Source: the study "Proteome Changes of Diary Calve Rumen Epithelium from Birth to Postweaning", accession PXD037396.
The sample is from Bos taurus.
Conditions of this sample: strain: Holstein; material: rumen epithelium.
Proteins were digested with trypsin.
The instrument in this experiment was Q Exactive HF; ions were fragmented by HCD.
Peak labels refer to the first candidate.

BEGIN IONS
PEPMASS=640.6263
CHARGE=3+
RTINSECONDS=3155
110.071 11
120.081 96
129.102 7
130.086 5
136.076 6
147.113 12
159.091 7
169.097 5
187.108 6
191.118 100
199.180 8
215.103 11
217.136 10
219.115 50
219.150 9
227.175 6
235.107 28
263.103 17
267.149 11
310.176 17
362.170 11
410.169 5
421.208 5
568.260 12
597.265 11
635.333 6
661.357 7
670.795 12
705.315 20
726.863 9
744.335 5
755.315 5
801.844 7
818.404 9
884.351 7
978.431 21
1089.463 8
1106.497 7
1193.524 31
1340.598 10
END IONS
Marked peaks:
m/z 147.113: y1
m/z 310.176: y2
m/z 568.260: y4
m/z 705.315: y5
m/z 818.404: y6
m/z 978.431: y7
m/z 1106.497: y8
m/z 1193.524: y9
m/z 597.265: y9++
m/z 1340.598: y10
m/z 670.795: y10++
m/z 744.335: y11++
m/z 801.844: y12++
m/z 219.115: b2
m/z 129.102: y1-H2O
m/z 130.086: y1-NH3
m/z 421.208: y3-H2O
m/z 1089.463: y8-NH3
m/z 191.118: a2
m/z 187.108: int VD-CO
m/z 215.103: int VD
m/z 235.107: int FS
m/z 263.103: int DF
m/z 362.170: int FVD
m/z 410.169: int DFF
m/z 110.071: immonium H
m/z 120.081: immonium F
m/z 136.076: immonium Y
Sequence: AFVDFFSQC(cam)LHEEYK (0.99)
Modified residues: carbamidomethylation on C9 | Formula: C89H122N20O26S | Precursor error: +0.6 ppm | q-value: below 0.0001 | Organism: Bos taurus | Measured neutral mass: 1918.857 Da | Order not shown by the fragments: A1-F2